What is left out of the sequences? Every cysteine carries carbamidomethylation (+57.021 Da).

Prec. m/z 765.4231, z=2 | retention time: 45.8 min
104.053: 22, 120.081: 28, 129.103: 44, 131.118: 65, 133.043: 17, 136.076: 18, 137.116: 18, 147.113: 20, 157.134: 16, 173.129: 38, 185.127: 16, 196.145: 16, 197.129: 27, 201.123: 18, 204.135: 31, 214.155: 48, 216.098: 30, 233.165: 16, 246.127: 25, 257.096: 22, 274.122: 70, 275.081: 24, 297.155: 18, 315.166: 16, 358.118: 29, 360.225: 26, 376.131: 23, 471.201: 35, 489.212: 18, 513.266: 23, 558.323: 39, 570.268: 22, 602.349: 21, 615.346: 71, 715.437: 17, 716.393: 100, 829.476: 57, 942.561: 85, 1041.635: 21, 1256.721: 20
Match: LCNTVLITGPTGVGK
Confidence: almost certain, 99%
Alternative assignments: -
Matched intensity: 71%
Backbone bonds with an ion: 10 of 14
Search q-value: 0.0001
Source protein: ATPase family AAA domain-containing protein 5 (ATAD5, Q96QE3)
Protein positions: 1124-1138
Order taken from the database: L1-C2, N3-T4, P10-T11, G12-V13
Peak assignments: 147.113 (y1+); 204.135 (y2+); 360.225 (y4+); 558.323 (y6+); 615.346 (y7+); 716.393 (y8+); 829.476 (y9+); 942.561 (y10+); 1041.635 (y11+); 1256.721 (y13+); 274.122 (b2+); 489.212 (b4+); 129.103 (y1-H2O+); 471.201 (b4-H2O+); 570.268 (b5-H2O+); 246.127 (a2+); 173.129 (TV-CO internal); 201.123 (TV internal); 216.098 (NT internal); 275.081 (CN internal); 297.155 (NTV-H2O internal); 315.166 (NTV internal); 358.118 (CNT-H2O internal); 376.131 (CNT internal); 133.043 (imm. C(cam))

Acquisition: Sample source (organism): Homo sapiens. Conditions of this sample: strain: HEK293T; material: nuclear extract pull-down; extract: mononucleosome pull-down, in-gel digest; bait: H2AK119ub1 mononucleosome and unmodified H2A mononucleosome mixed. The proteins had been digested by trypsin. Setup: Q Exactive, HCD.